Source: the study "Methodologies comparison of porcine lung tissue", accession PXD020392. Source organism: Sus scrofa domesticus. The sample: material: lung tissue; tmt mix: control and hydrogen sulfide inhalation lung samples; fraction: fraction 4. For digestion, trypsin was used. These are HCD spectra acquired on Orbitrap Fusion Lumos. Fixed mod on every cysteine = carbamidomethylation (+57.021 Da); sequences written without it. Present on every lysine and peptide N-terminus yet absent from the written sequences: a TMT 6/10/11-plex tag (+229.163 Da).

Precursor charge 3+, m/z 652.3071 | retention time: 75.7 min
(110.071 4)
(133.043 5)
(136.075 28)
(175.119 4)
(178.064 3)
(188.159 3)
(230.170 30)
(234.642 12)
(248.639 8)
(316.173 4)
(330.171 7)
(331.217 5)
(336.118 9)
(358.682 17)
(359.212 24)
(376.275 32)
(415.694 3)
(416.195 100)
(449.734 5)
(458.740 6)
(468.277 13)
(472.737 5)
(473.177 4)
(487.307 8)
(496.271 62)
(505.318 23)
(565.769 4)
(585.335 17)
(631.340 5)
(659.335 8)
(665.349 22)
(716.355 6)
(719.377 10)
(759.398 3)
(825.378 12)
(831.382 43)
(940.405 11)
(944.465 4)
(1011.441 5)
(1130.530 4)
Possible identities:
- EHYGDLADCCEK (99%)
Mods: only the fixed ones; Chemical formula: C76[13C]8H129N19[15N]2O28S2; Theoretical neutral mass: 1953.8966 Da; Error: +1.4 ppm; Intensity explained: 88%; Cleavages seen: 11 of 11; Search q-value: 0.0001; Neutral mass: 1953.899 Da; Order not shown by the fragments: none
Annotation:
110.071 Imm-H
133.043 Imm-C(cam)
136.075 Imm-Y
230.170 whole tag
248.639 b(2)²⁺
330.171 b(3)²⁺
331.217 a(1)
336.118 YGD internal
358.682 b(4)²⁺
359.212 b(1)
376.275 y(1)
416.195 b(5)²⁺
468.277 a(2)
472.737 b(6)²⁺
473.177 HYGD internal
487.307 y(2)-H2O
496.271 b(2)
505.318 y(2)
565.769 b(8)²⁺
631.340 a(3)
659.335 b(3)
665.349 y(3)
716.355 b(4)
825.378 y(4)
831.382 b(5)
940.405 y(5)
944.465 b(6)
1011.441 y(6)
1130.530 b(8)